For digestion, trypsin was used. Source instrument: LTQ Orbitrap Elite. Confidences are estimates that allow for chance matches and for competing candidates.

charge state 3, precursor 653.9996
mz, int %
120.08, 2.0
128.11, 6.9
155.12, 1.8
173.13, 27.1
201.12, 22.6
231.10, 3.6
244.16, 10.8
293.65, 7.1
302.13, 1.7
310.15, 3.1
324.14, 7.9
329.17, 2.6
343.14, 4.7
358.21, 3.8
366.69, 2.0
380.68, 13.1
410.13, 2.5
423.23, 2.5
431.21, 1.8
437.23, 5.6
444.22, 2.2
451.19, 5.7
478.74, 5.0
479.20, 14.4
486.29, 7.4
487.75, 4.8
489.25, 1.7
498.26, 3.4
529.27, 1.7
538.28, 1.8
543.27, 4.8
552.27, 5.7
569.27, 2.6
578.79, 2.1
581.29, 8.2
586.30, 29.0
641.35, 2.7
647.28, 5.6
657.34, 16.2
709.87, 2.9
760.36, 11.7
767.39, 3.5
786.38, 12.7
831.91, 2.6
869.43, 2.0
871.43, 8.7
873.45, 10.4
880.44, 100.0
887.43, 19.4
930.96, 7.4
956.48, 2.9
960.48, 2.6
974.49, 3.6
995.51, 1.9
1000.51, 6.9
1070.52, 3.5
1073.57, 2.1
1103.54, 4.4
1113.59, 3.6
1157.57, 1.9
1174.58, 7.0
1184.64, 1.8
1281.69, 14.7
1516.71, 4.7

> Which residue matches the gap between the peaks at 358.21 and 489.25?
They sit 131.04 apart, and that matches methionine (M) (residue mass 131.04).

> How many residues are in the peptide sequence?
A total of 18 residues.

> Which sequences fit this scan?
1. VTPEDHPALLTEAPMNPK - probable, 95%

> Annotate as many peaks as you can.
{"y2": 244.16, "y3": 358.21, "y4": 489.25, "y5": 586.30, "y5²⁺": 293.65, "y6": 657.34, "y6²⁺": 329.17, "y7": 786.38, "y8": 887.43, "y8²⁺": 444.22, "y9": 1000.51, "y10": 1113.59, "y11": 1184.64, "y12": 1281.69, "y12²⁺": 641.35, "y13²⁺": 709.87, "y14²⁺": 767.39, "y15²⁺": 831.91, "y16²⁺": 880.44, "y17²⁺": 930.96, "b2": 201.12, "b9": 960.48, "b10": 1073.57, "y5-NH3": 569.27, "y16-H2O²⁺": 871.43, "a2": 173.13, "int TE": 231.10, "int TEA": 302.13, "int PMN": 343.14, "int PEDHPA": 647.28}